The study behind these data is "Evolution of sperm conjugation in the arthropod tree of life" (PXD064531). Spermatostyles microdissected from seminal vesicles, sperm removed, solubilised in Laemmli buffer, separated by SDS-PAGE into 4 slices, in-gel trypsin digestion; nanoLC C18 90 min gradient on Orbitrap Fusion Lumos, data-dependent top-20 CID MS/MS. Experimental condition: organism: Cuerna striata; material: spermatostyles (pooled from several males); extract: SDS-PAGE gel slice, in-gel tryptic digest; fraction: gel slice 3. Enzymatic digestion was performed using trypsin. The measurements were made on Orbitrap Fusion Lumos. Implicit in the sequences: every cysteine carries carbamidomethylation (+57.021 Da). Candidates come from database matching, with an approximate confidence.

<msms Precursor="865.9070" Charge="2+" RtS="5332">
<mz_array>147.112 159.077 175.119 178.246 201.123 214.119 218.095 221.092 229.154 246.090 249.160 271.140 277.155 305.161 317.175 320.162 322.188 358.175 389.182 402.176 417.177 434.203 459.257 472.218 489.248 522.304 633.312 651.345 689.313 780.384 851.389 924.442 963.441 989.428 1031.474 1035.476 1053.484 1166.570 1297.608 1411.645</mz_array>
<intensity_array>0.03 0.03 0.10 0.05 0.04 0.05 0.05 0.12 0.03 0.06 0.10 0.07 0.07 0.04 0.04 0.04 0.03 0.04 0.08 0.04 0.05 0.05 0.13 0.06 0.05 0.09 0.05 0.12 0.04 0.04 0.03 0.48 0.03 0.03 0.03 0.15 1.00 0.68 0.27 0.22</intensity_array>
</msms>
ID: YGVNMIEGSEESIFR
Match confidence: firm
Mods: none
Formula: C75H115N19O26S
Monoisotopic mass: 1729.7981 Da
Precursor error: +0.8 ppm
Intensity explained: 80%
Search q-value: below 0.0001
Neutral mass: 1729.799 Da
Peaks accounted for:
m/z 175.119: y1 +R
m/z 322.188: y2 +F
m/z 522.304: y4 +SI
m/z 651.345: y5 +E
m/z 780.384: y6 +E
m/z 924.442: y8 +GS
m/z 1053.484: y9 +E
m/z 1166.570: y10 +I
m/z 1297.608: y11 +M
m/z 1411.645: y12 +N
m/z 221.092: b2 +YG
m/z 320.162: b3 +V
m/z 434.203: b4 +N
m/z 305.161: y2-NH3
m/z 1035.476: y9-H2O
m/z 417.177: b4-NH3
m/z 201.123: SI internal
m/z 214.119: VN internal
m/z 218.095: NM-CO internal
m/z 246.090: NM internal
m/z 271.140: GVN internal